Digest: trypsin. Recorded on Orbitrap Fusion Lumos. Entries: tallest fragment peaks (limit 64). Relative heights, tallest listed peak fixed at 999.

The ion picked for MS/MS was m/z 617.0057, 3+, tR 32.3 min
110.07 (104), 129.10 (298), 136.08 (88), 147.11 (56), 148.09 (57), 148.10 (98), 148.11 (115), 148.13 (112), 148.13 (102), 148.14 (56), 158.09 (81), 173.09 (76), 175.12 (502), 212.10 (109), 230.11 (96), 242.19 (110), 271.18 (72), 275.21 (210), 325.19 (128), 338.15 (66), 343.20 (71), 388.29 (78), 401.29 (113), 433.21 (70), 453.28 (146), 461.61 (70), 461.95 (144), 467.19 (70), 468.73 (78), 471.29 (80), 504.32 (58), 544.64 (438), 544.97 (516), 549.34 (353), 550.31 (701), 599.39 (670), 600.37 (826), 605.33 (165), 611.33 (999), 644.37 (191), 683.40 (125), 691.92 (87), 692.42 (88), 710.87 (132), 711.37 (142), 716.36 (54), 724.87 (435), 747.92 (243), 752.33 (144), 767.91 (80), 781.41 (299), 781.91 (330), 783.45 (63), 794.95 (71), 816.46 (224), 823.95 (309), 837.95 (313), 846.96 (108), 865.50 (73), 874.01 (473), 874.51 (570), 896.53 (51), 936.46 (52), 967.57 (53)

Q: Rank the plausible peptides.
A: AEHERELALRNELIR [0.99]

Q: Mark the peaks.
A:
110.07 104 immonium H
129.10 298 unassigned
136.08 88 unassigned
147.11 56 unassigned
148.09 57 unassigned
148.10 98 unassigned
148.11 115 unassigned
148.13 112 unassigned
148.13 102 unassigned
148.14 56 unassigned
158.09 81 y_1-NH3
173.09 76 a_2
175.12 502 y_1
212.10 109 unassigned
230.11 96 unassigned
242.19 110 unassigned
271.18 72 y_2-NH3
275.21 210 unassigned
325.19 128 unassigned
338.15 66 b_3
343.20 71 unassigned
388.29 78 unassigned
401.29 113 y_3
433.21 70 b_7^2+
453.28 146 unassigned
461.61 70 unassigned
461.95 144 unassigned
467.19 70 b_4
468.73 78 b_8^2+
471.29 80 unassigned
504.32 58 unassigned
544.64 438 unassigned
544.97 516 unassigned
549.34 353 y_9^2+
550.31 701 y_13^3+
599.39 670 unassigned
600.37 826 unassigned
605.33 165 unassigned
611.33 999 parent-NH3^3+
644.37 191 y_5
683.40 125 y_11-NH3^2+
691.92 87 y_11^2+
692.42 88 y_11^2+ isotope
710.87 132 unassigned
711.37 142 unassigned
716.36 54 b_12-NH3^2+
724.87 435 b_12^2+
747.92 243 y_12-NH3^2+
752.33 144 b_6
767.91 80 unassigned
781.41 299 b_13^2+
781.91 330 b_13^2+ isotope
783.45 63 y_6-NH3
794.95 71 unassigned
816.46 224 y_13-NH3^2+
823.95 309 unassigned
837.95 313 b_14^2+
846.96 108 unassigned
865.50 73 unassigned
874.01 473 unassigned
874.51 570 unassigned
896.53 51 y_7-NH3
936.46 52 b_8
967.57 53 y_8-NH3